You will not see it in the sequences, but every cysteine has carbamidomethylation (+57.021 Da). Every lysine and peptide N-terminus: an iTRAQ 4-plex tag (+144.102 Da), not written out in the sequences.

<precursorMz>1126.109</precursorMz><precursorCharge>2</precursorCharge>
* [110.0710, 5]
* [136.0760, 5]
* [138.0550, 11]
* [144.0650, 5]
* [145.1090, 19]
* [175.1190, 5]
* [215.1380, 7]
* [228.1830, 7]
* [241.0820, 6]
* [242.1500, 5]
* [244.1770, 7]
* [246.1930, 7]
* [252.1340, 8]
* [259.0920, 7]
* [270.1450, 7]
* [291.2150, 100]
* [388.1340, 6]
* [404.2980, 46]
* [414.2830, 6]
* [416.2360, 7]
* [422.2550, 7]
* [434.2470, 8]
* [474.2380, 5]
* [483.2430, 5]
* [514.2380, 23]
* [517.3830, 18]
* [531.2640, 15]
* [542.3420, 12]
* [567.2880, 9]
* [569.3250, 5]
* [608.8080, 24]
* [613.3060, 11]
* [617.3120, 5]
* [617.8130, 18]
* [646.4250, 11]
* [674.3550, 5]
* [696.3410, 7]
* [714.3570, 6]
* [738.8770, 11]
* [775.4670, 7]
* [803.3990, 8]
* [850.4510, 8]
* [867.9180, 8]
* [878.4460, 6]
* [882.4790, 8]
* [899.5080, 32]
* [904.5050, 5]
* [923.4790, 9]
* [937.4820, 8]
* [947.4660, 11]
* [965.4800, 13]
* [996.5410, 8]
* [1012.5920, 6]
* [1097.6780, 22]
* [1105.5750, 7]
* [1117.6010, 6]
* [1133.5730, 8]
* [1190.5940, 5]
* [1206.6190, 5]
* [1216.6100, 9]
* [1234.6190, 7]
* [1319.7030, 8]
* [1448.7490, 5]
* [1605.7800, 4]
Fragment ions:
- y1, 291.2150
- y2, 404.2980
- y3, 517.3830
- y4, 646.4250
- y5, 775.4670
- y6, 904.5050
- y16(2+), 996.5410
- b2, 416.2360
- b3, 531.2640
- b6, 878.4460
- b7, 965.4800
- b9, 1133.5730
- b9(2+), 567.2880
- b10, 1234.6190
- b10(2+), 617.8130
- b11(2+), 674.3550
- b12(2+), 738.8770
- b13, 1605.7800
- b13(2+), 803.3990
- b14(2+), 867.9180
- b3-17, 514.2380
- b4-17, 613.3060
- b5-17, 714.3570
- b7-18, 947.4660
- b10-18, 1216.6100
- b10-18(2+), 608.8080
- a6, 850.4510
- a7, 937.4820
- a9, 1105.5750
- a10, 1206.6190
- precursor-17(2+), 1117.6010
- int. TI, 215.1380
- int. EE-18, 241.0820
- int. PAT-18, 252.1340
- int. EE, 259.0920
- int. PAT, 270.1450
- int. EEE, 388.1340
- whole tag, 145.1090
Proposed sequence: DRDVTFSPATIEEELIK (confident, 99%)
Mods: only the fixed ones
Formula: C94[13C]6H163N23[15N]2O33
Monoisotopic mass: 2250.1987 Da
From protein: Mesencephalic astrocyte-derived neurotrophic factor (Manf, Q9CXI5)
Location: 43-59
Protein's organism: Mus musculus

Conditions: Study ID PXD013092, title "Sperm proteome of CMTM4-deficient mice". This sample is of Mus musculus origin. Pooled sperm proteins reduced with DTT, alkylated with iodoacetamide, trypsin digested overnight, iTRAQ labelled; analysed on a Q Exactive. Experimental condition: material: sperm; itraq mix: Cmtm4 knockout and wild type. The proteins had been digested by trypsin. Instrument of acquisition: Q Exactive.